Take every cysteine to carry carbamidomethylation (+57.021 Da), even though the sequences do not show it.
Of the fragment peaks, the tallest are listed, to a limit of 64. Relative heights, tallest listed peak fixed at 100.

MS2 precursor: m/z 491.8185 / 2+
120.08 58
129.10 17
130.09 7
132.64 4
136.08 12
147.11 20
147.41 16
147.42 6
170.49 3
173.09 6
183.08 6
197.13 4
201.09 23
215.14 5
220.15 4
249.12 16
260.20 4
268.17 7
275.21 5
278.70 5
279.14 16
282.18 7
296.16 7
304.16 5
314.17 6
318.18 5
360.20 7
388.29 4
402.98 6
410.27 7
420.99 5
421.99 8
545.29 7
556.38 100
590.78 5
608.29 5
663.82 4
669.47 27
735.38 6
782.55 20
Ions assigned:
129.10: y1-H2O
130.09: y1-NH3
147.11: y1
173.09: a2
183.08: b2-H2O
201.09: b2
275.21: y2
278.70: y5++
282.18: internal LPA
296.16: b3-H2O
314.17: b3
388.29: y3
410.27: internal PALK
556.38: y5
669.47: y6
782.55: y7
Best match: EAILPALKK, probability 99%
Modifications: none
Monoisotopic mass: 981.6223 Da
Precursor mass error: +0.2 ppm
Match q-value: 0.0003
Order not fixed by the main ion series: E1-A2, P5-A6

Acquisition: The study's record names Spodoptera frugiperda and Trichoplusia ni. Sample conditions: strain: High Five; material: cells; extract: tryptic peptides, high pH reversed-phase prefractionated; method: MaxQuant Andromeda peak list, HCD FTMS. Digested with trypsin. Processing: isotope clusters collapsed and converted to charge 1; other peaks left as measured.